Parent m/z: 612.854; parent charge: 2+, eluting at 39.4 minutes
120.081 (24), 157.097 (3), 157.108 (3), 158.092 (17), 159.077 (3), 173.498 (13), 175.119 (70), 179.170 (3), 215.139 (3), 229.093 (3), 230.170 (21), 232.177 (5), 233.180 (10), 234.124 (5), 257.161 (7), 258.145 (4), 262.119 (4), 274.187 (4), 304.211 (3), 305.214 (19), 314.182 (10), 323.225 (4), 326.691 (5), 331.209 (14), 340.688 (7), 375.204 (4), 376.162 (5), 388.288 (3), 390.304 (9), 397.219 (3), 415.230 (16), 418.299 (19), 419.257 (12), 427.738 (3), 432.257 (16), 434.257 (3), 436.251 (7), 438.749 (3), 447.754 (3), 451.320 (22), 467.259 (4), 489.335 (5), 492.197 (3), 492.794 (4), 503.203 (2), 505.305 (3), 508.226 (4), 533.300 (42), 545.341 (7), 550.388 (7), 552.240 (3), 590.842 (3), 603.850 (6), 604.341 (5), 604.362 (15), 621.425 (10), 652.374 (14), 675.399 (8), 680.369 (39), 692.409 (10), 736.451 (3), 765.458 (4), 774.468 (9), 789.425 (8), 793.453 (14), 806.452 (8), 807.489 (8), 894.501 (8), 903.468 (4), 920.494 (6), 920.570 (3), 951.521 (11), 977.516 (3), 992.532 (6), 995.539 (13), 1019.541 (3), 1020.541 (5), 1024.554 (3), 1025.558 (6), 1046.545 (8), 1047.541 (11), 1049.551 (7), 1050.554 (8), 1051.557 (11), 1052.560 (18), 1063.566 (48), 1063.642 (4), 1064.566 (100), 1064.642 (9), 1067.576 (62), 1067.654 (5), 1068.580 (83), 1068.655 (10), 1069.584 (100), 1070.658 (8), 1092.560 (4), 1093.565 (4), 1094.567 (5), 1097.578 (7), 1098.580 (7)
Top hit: (+304.21)-NNFITGVR, probability 99%
Calculated monoisotopic mass: 1223.6947 Da | Matched intensity: 33% | Bonds covered: 7 of 7 | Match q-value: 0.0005 | Protein match: Proton-coupled zinc antiporter SLC30A9, mitochondrial (Slc30a9, A0A8I5ZUD8) | Protein positions: 127-134 | Protein's organism: Rattus norvegicus | Observed mass: 1223.693 Da | Stretches of unproven order: none
Peak labels:
175.12: y1
533.30: b2
680.37: b3
120.08: immonium F
305.21: cleaved tag
158.09: y1-NH3
432.26: y4
415.23: y4-NH3
331.21: y3
652.37: a3
793.45: b4
419.26: b1
951.52: b6
314.18: y3-NH3
692.41: y6
806.45: y7
894.50: b5
789.43: y7-NH3
545.34: y5
257.16: y2-NH3
603.85: p-H2O^2+
604.34: p-NH3^2+
765.46: a4
274.19: y2
375.20: int NFI
258.15: int TGV
157.11: y1-H2O
505.31: a2

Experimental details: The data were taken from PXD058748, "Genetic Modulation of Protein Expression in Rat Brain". Sample organism: Rattus norvegicus. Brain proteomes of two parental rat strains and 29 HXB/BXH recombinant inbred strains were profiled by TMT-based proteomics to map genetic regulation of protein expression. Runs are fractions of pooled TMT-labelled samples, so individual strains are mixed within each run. The sample: material: whole brain. Digestion: trypsin. Acquisition details: instrument Orbitrap Fusion, fragmentation HCD.